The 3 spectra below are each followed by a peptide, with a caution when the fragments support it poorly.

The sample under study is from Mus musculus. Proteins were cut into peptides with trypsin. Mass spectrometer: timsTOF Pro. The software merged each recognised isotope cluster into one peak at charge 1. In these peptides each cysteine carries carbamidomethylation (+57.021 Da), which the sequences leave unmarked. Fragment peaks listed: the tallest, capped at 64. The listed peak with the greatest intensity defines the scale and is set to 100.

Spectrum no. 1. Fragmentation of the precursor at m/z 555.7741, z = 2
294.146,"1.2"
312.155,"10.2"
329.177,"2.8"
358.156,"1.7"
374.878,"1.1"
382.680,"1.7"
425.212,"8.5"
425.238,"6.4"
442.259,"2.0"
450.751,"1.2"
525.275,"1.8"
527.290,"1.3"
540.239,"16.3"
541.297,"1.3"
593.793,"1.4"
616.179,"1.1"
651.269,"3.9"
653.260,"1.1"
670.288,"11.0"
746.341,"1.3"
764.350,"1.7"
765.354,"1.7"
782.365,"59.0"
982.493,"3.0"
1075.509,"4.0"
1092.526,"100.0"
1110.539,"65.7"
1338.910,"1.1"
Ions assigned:
y(3) +SYR 425.212
y(4) +D 540.239
y(6) +LE 782.365
y(7) +K[Lactyl] 982.493
b(2) +QK[Lactyl] 329.177
b(3) +L 442.259
y(5)-18 651.269
y(6)-18 764.350
y(6)-17 765.354
y(6)-18(2+) 382.680
b(2)-17 312.155
b(3)-17 425.238
precursor 1110.539
Candidate peptides:
#1 QK[Lactyl]LEDSYR, moderate
Measured neutral mass: 1109.534 Da

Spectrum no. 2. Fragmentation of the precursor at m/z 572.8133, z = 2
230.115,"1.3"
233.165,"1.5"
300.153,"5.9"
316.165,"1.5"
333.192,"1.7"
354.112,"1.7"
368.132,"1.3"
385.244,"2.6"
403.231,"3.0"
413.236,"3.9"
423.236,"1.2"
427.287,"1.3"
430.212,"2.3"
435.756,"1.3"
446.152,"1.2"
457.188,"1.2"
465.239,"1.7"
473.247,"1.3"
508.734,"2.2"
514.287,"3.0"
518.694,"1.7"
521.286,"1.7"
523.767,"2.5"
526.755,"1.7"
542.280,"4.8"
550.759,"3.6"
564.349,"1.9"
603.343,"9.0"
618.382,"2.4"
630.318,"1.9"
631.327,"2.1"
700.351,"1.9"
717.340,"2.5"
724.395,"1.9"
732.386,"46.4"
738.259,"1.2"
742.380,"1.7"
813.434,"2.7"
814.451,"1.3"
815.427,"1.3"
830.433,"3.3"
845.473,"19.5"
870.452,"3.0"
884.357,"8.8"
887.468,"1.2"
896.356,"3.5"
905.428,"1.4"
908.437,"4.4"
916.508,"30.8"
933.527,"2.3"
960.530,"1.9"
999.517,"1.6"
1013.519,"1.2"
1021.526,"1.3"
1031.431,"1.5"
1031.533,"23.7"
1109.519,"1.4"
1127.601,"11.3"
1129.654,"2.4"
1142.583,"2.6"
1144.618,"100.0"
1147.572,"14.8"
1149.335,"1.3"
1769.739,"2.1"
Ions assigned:
y(4) 403.231
y(5) +K[Lactyl] 603.343
y(6) +E 732.386
y(7) +L 845.473
y(7)(2+) 423.236
y(8) +A 916.508
y(9) +D 1031.533
b(3) +IDA 300.153
b(4) +L 413.236
b(5) +E 542.280
b(7) +K[Lactyl]A 813.434
b(8) +G 870.452
y(9)-18 1013.519
b(6)-18 724.395
a(4) 385.244
a(5) 514.287
precursor 1144.618
Candidate peptides:
#1 IDALEK[Lactyl]AGQK, strong
Error: -1.3 ppm
Measured neutral mass: 1143.612 Da

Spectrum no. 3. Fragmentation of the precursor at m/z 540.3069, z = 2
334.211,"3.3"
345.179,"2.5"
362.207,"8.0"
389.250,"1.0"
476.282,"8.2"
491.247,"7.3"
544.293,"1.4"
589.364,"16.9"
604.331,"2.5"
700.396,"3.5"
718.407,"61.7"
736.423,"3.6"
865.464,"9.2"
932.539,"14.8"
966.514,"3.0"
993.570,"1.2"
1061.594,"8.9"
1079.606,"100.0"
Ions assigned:
y(3) +TLR 389.250
y(4) +S 476.282
y(5) +L 589.364
y(6) +E 718.407
y(7) +K[hydroxyisobutyryl] 932.539
b(2) +FK[hydroxyisobutyryl] 362.207
b(3) +E 491.247
b(4) +L 604.331
y(6)-18 700.396
b(2)-17 345.179
a(2) 334.211
precursor 1079.606
internal-K[hydroxyisobutyryl]ELS 544.293
Candidate peptides:
#1 FK[hydroxyisobutyryl]ELSTLR, strong
Error: -2.8 ppm
Measured neutral mass: 1078.599 Da